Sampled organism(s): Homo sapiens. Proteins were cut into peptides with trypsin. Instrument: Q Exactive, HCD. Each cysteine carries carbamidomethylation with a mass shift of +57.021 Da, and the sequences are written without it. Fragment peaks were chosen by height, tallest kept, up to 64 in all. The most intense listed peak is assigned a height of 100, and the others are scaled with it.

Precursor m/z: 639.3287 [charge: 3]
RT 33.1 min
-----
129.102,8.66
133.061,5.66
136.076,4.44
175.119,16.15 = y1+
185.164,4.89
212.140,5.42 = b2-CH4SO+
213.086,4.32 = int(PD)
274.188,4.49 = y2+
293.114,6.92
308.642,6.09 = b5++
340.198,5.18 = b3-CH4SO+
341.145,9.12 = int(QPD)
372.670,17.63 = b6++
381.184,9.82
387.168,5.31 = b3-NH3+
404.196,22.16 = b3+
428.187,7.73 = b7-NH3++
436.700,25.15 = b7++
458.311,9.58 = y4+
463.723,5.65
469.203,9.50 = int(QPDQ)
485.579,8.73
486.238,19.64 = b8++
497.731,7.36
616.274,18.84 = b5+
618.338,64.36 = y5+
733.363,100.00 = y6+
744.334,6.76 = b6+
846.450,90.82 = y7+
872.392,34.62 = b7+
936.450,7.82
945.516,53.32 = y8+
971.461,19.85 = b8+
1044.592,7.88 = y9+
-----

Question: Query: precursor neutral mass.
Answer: 1914.964 Da, the result of (m/z minus 1.00728) times 3.

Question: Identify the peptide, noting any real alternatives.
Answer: KM[+15.9949]QPDQQVVIN[+0.9840]CAIVR (0.99)